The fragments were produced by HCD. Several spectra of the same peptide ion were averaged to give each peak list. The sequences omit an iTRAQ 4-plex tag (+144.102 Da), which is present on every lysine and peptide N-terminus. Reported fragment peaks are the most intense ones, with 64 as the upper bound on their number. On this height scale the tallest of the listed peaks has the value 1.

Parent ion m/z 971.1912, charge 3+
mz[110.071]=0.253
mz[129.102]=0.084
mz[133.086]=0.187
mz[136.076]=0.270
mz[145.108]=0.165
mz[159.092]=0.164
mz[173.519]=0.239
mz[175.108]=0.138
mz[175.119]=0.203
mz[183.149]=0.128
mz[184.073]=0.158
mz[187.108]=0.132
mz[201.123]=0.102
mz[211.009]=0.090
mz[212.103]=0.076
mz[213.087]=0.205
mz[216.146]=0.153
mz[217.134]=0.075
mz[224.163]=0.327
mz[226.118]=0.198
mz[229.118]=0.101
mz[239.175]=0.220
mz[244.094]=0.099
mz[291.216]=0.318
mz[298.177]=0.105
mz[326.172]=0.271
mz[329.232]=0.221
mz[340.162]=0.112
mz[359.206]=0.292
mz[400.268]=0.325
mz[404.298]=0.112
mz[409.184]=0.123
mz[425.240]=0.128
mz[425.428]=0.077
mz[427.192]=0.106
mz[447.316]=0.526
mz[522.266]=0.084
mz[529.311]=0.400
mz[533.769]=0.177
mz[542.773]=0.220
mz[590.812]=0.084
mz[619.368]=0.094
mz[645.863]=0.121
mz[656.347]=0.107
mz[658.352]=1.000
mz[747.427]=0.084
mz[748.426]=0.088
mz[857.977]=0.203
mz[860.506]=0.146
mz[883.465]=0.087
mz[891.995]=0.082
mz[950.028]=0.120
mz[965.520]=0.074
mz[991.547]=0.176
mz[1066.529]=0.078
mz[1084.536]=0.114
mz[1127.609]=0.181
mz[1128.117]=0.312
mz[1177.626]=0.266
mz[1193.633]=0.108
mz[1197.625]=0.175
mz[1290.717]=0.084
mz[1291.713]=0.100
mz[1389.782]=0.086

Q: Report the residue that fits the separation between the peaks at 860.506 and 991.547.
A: The separation is 131.041, consistent with methionine (M) at residue mass 131.040.

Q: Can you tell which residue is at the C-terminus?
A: Arginine, symbol R.

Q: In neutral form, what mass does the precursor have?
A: 2910.552 Da, calculated as (m/z − 1.00728) × 3.

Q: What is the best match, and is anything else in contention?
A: ALAEEPQNSLPDIVIWMLQGDKR - 0.99

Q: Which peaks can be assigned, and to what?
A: b5 = 658.352, y2 = 447.316, b4 = 529.311, y2++ = 224.163, b3 = 400.268, y18++ M+1 = 1128.117, internal LPD = 326.172, y8 = 1177.626, b2 = 329.232, internal PD = 213.087, y1 = 175.119, y13++ = 857.977, internal PQ = 226.118, y18++ = 1127.609, y7 = 991.547, b10 = 1197.625, tag ion = 145.108, imm(W) = 159.092, b1 = 216.146, y6 = 860.506, internal PDIV = 425.240, y9++ = 645.863, b9 = 1084.536, internal PQN = 340.162, internal PQNS = 427.192, internal SLP = 298.177, internal SL = 201.123, internal DI = 229.118, y9 M+1 = 1291.713, y4 = 619.368, b7 = 883.465, y10 = 1389.782, y9 = 1290.717, y5 = 747.427, b9-H2O = 1066.529, precursor-NH3+++ = 965.520

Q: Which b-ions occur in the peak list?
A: b1, b2, b3, b4, b5, b7, b9 and b10.

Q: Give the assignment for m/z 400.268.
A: Assignment for m/z 400.268: b3, i.e. the first 3 residues (ALA), charge 1+.

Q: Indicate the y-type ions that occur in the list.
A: y1, y2, y4, y5, y6, y7, y8, y9, y10, y13 and y18.